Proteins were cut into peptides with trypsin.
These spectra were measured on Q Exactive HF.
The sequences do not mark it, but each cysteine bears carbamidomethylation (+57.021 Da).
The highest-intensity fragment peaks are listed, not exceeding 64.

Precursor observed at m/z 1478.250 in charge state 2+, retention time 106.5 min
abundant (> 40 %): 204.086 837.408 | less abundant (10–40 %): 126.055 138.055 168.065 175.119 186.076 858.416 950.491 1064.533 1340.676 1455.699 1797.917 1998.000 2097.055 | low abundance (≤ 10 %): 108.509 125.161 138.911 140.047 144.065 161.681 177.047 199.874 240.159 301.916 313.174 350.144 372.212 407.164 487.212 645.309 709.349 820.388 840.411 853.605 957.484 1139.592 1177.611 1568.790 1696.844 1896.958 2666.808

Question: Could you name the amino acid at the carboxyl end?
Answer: Arginine, R.

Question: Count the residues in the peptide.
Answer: The peptide is 26 residues long.

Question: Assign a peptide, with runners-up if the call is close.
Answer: RSEDGTNVVTVTQIDYLNIPTFTTDR (very likely)

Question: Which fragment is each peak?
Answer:
175.119 y1
820.388 y7-NH3
837.408 y7
840.411 y14-NH3^2
950.491 y8
1064.533 y9
1177.611 y10
1340.676 y11
1455.699 y12
1568.790 y13
1696.844 y14
1797.917 y15
1896.958 y16
1998.000 y17
2097.055 y18

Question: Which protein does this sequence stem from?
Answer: Alpha collagen-like protein (M1SUN7), residues 142 to 167; it is shared, with other genes numbering 1.